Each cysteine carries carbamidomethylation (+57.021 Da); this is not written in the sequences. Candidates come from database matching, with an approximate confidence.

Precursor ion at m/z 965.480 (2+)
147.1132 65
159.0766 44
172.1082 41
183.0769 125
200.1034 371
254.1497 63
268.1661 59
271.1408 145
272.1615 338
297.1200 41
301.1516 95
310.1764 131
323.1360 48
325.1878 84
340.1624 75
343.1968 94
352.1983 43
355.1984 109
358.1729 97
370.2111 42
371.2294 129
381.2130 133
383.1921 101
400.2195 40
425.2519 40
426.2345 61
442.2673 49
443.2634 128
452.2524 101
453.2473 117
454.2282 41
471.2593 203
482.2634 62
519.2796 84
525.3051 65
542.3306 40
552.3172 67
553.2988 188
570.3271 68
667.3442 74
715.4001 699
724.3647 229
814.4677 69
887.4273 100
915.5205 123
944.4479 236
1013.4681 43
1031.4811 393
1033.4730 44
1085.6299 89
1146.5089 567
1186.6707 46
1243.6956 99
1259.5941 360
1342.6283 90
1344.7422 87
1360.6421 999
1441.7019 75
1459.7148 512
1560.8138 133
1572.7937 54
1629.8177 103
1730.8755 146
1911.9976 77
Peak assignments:
y1 +K 147.1132
y2 +Y 310.1764
y3 +A 381.2130
y4 +A 452.2524
y5 +T 553.2988
y6 +N 667.3442
y7 +G 724.3647
y8 +Y 887.4273
y9 +G 944.4479
y10 +S 1031.4811
y11 +D 1146.5089
y12 +L 1259.5941
y13 +T 1360.6421
y14 +V 1459.7148
y15 +L 1572.7937
y16 +G 1629.8177
y17 +T 1730.8755
b2 +AQ 200.1034
b3 +T 301.1516
b4 +G 358.1729
b5 +L 471.2593
b6 +V 570.3271
y10-H2O 1013.4681
y13-H2O 1342.6283
y14-H2O 1441.7019
b2-NH3 183.0769
b4-H2O 340.1624
b5-H2O 453.2473
b5-NH3 454.2282
b6-H2O 552.3172
a2 172.1082
a5 443.2634
a6 542.3306
internal TG 159.0766
internal TGL-H2O 254.1497
internal TGL 272.1615
internal TGLV 371.2294
internal QTGL 400.2195
Sequence: AQTGLVTLDSGYGNTAAYK
Match probability: 0.99
Competing matches: nothing close
Chemical formula: C84H132N22O30 | Theoretical neutral mass: 1928.9480 Da | Share of listed intensity explained: 72% | Bond coverage: 17 of 18 | Protein match: Citrate synthase (gltA2, A0ABY3Z882) | Protein positions: 40-58 | Taxon: Streptomyces rimosus | Observed mass: 1928.945 Da

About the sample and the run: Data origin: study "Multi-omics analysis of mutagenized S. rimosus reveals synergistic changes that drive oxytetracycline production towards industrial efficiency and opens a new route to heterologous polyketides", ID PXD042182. The analysed material came from Streptomyces rimosus subsp. rimosus. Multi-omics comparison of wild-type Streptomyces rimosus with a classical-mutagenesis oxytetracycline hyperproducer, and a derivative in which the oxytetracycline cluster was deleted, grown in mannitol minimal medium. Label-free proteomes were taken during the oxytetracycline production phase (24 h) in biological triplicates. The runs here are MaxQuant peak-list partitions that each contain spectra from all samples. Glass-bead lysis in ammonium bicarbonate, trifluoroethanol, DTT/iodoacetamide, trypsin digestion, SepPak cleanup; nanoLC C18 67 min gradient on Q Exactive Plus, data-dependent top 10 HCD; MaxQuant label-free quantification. Experimental condition: material: cells. Protease for the digest: trypsin. The peak lists were processed by MaxQuant, which moves fragments of known charge to their 1+ m/z.